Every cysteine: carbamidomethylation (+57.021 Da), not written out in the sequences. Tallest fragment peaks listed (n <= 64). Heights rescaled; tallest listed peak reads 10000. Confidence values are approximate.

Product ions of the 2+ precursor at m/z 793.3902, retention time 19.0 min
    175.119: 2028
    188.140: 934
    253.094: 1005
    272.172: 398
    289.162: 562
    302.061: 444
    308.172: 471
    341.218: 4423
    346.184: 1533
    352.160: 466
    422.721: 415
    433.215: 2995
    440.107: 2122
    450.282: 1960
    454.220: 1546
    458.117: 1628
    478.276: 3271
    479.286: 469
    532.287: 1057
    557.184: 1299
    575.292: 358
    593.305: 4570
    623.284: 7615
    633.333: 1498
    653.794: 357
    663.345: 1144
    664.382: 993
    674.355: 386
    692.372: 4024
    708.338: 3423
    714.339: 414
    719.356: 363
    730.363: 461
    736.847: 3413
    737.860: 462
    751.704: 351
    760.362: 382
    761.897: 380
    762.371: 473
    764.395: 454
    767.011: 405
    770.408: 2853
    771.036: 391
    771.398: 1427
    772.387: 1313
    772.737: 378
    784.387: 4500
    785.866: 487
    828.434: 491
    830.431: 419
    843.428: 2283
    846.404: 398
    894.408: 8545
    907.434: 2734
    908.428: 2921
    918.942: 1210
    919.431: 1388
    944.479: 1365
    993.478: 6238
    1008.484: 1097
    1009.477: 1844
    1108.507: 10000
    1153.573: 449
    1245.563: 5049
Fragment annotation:
* 175.119 = y1
* 289.162 = y3
* 346.184 = y4
* 433.215 = y5
* 532.287 = y6
* 633.333 = y7
* 894.408 = y9
* 993.478 = y10
* 1108.507 = y11
* 1245.563 = y12
* 623.284 = y12++
* 341.218 = b3
* 478.276 = b4
* 593.305 = b5
* 692.372 = b6
* 1153.573 = b10
* 575.292 = b5-H2O
* 674.355 = b6-H2O
* 450.282 = a4
* 664.382 = a6
* 784.387 = p-H2O++
* 253.094 = int(HD)
* 352.160 = int(HDV)
ID: [+42.0106]-LGKHDVTCTVSGGGR (fair) / LGK[+42.0106]HDVTCTVSGGGR (speculative)
These differ only in where the modification sits.
Protein's organism: Homo sapiens

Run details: Material from Homo sapiens was analysed. The sample: run type: fraction series; strain: Jurkat; material: cell lysate; extract: ubiquitinated peptides (COFRADIC enrichment); method: Q Exactive. Proteolysis was carried out with trypsin. Tandem mass spectra were obtained by HCD.